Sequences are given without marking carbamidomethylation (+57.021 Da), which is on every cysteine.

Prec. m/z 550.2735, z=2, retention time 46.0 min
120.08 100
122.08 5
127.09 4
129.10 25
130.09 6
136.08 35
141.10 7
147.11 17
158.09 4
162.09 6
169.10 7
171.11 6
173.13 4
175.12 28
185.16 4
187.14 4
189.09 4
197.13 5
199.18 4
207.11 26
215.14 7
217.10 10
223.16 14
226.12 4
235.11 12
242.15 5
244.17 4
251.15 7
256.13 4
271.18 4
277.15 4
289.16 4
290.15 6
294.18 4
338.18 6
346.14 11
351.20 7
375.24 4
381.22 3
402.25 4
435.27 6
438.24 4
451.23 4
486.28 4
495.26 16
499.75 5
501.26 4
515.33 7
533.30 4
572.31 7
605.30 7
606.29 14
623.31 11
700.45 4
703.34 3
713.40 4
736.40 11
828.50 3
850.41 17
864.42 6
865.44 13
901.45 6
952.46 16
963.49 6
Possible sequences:
* FSEIQGSGFK | 99%
PTMs: none; Monoisotopic mass: 1098.5346 Da; Explained intensity: 53%; Bond coverage: 9 of 9; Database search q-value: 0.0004; Organism: Cupriavidus metallidurans; Observed mass: 1098.532 Da; Order taken from the database: none
Interpreted peaks: y1 at 147.11 | y2 at 294.18 | y3 at 351.20 | y4 at 438.24 | y5 at 495.26 | y6 at 623.31 | y7 at 736.40 | y8 at 865.44 | y9 at 952.46 | b2 at 235.11 | b5 at 605.30 | y1-H2O at 129.10 | y1-NH3 at 130.09 | y2-NH3 at 277.15 | y6-NH3 at 606.29 | b2-H2O at 217.10 | b3-H2O at 346.14 | a2 at 207.11 | int(IQ) at 242.15 | immonium F at 120.08

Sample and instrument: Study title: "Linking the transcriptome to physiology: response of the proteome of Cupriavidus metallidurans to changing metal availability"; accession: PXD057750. Material from Cupriavidus metallidurans CH34 was analysed. The sample: medium: Tris-buffered mineral salt medium with sodium gluconate. The proteins were cleaved with trypsin. Recorded with HCD fragmentation (instrument: Orbitrap Exploris 480).